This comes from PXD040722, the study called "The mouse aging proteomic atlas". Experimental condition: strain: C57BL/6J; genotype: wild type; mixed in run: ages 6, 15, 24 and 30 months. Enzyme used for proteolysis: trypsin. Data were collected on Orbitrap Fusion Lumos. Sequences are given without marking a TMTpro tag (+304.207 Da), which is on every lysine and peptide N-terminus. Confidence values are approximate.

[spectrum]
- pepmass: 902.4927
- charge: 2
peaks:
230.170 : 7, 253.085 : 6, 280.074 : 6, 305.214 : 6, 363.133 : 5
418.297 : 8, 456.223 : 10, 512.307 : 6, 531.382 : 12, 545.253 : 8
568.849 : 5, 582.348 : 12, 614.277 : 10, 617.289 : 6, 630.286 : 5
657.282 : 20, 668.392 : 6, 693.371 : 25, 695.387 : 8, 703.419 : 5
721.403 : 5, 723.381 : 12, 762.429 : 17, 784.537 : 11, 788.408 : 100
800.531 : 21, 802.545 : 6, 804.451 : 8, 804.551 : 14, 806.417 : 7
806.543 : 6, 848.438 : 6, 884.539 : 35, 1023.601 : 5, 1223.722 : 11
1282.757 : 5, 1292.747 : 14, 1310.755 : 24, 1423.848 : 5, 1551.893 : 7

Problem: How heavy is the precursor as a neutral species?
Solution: By the relation M = (m/z − 1.00728) × 2, M is 1802.971 Da.

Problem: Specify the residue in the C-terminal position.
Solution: That is methionine (M).

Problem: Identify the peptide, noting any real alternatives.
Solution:
* KDGNISSIQSM[Oxidation]	confident, 99%

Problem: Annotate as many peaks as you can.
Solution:
- 253.085: y2
- 1023.601: b4
- 568.849: b5^2
- 1223.722: b6
- 1310.755: b7
- 1423.848: b8
- 1551.893: b9
- 363.133: y3-H2O
- 1292.747: b7-H2O
- 703.419: b8-H2O^2
- 1282.757: a7
- 305.214: whole tag

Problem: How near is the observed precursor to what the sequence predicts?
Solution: The calculated m/z is 902.4919, so the error is +0.8 ppm.